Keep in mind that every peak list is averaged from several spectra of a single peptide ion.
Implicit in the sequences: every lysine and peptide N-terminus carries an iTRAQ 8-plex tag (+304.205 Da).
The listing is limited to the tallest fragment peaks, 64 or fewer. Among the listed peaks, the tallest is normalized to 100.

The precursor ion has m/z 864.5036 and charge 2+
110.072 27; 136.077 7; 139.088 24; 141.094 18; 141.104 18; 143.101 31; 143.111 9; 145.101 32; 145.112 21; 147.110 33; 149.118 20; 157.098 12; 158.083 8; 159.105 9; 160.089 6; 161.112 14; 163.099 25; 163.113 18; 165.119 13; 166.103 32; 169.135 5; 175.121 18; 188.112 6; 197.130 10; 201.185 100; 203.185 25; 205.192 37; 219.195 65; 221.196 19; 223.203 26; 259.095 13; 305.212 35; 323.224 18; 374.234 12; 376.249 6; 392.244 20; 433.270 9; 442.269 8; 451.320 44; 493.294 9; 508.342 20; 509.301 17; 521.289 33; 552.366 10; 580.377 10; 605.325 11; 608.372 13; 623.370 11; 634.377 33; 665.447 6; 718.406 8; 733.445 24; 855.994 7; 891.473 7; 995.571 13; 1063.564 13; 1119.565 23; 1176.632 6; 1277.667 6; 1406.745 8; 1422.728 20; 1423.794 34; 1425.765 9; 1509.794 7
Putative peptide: SELVSNELTK
Est. probability: 99%
Next best: n/a
PTMs: only the fixed ones | Theoretical neutral mass: 1726.9926 Da | Source protein: Protein translocase subunit SecA (secA, P10408) | Residues: 462-471
Annotation: 451.32 [y1] | 552.37 [y2] | 665.45 [y3] | 995.57 [y6] | 392.24 [b1] | 521.29 [b2] | 634.38 [b3] | 733.45 [b4] | 1063.56 [b7] | 1176.63 [b8] | 1277.67 [b9] | 493.29 [a2] | 855.99 [precursor-NH3²⁺] | 305.21 [tag ion]

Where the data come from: Taxonomy: Escherichia coli. The method of fragmentation was HCD.